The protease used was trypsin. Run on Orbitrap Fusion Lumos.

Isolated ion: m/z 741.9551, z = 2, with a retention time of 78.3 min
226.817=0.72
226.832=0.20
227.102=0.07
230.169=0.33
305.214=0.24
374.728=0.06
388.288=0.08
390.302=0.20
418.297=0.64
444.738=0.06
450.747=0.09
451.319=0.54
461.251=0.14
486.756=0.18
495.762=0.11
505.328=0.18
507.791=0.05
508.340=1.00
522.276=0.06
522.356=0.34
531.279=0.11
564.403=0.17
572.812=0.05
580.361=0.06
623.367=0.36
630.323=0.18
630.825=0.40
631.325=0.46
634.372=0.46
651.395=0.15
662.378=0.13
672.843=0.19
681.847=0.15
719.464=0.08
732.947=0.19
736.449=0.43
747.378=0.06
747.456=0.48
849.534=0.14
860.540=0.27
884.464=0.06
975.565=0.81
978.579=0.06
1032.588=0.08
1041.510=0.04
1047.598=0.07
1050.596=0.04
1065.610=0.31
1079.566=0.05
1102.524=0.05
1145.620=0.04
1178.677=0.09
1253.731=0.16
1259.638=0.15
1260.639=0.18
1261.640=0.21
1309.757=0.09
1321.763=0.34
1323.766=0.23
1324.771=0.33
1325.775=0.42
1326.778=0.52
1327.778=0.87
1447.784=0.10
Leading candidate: [+304.2071]-LSEILN[+0.9840]GK[+304.2071], very strong, 99%
Formula: C54[13C]14H117N11[15N]4O20 | Precursor error: +0.4 ppm | Intensity explained: 43% | Bond coverage: 7 of 7 | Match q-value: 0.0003 | From protein: HTH cro/C1-type domain-containing protein (Bd1885, Q6MLW8) | Measured neutral mass: 1481.896 Da | Residues the ladder does not order: none
Ions assigned:
- 305.214: tag ion
- 390.302: a_1
- 418.297: b_1
- 451.319: y_1
- 505.328: b_2
- 508.340: y_2
- 623.367: y_3
- 634.372: b_3
- 719.464: a_4
- 732.947: precursor-H2O++
- 736.449: y_4
- 747.456: b_4
- 849.534: y_5
- 860.540: b_5
- 975.565: b_6
- 978.579: y_6
- 1032.588: b_7
- 1047.598: y_7-H2O
- 1065.610: y_7